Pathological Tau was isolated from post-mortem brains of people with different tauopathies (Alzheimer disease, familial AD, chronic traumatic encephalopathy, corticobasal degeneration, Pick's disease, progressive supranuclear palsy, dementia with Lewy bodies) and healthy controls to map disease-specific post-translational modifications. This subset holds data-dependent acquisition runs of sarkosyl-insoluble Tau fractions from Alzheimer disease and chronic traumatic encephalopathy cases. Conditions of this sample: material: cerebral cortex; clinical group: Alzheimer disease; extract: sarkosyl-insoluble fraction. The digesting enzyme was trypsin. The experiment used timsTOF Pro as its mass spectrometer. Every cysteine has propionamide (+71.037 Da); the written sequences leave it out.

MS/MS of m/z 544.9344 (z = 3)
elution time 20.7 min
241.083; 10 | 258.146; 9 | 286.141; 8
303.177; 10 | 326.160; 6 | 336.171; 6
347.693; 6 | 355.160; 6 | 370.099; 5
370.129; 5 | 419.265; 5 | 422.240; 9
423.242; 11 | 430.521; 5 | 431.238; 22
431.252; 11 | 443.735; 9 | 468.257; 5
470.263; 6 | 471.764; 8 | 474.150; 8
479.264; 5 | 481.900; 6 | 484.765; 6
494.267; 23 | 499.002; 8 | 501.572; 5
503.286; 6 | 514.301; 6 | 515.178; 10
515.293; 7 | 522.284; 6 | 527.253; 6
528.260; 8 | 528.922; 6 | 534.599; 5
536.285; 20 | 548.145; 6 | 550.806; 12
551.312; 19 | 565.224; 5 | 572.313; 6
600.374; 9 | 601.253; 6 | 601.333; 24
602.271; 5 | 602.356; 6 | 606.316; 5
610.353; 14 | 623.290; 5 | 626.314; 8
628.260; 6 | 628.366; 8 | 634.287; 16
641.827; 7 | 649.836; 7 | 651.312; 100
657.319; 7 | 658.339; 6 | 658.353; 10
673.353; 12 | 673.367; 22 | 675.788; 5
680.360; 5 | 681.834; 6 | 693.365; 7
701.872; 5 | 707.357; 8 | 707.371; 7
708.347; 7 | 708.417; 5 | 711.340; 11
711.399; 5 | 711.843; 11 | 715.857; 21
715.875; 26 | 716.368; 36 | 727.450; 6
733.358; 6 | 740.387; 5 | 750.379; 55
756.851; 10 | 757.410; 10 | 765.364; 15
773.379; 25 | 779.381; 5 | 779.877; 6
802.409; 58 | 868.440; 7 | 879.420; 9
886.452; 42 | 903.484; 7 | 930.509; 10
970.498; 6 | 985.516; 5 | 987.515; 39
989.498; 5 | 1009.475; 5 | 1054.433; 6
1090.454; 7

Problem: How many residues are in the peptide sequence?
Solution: Residues: 14.

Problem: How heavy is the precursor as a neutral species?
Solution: 1631.781 Da, the result of (m/z minus 1.00728) times 3.

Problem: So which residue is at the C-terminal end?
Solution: Arginine [R].

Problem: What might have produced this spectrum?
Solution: SDDNTIGKEEIQQR
Conf.: 99%

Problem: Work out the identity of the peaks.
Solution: y2 = 303.18; y3 = 431.24; y8^2 = 494.27; b5-H2O = 515.18; y9^2 = 550.81; y10^2 = 601.33; b6-H2O = 628.26; y11-NH3^2 = 649.84; y11^2 = 658.35; y5 = 673.37; y12-NH3^2 = 707.36; y12^2 = 715.86; y13^2 = 773.38; y6 = 802.41; y7 = 930.51; y8-NH3 = 970.50; y8 = 987.52

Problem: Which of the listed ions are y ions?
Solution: y2, y3, y5, y6, y7, y8, y9, y10, y11, y12 and y13.

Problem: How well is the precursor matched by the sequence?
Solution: Taking 544.9323 as the calculated m/z, the error equals +3.8 ppm.

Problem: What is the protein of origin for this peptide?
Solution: Spectrin alpha chain, non-erythrocytic 1 (SPTAN1, Q13813), residues 1831 to 1844.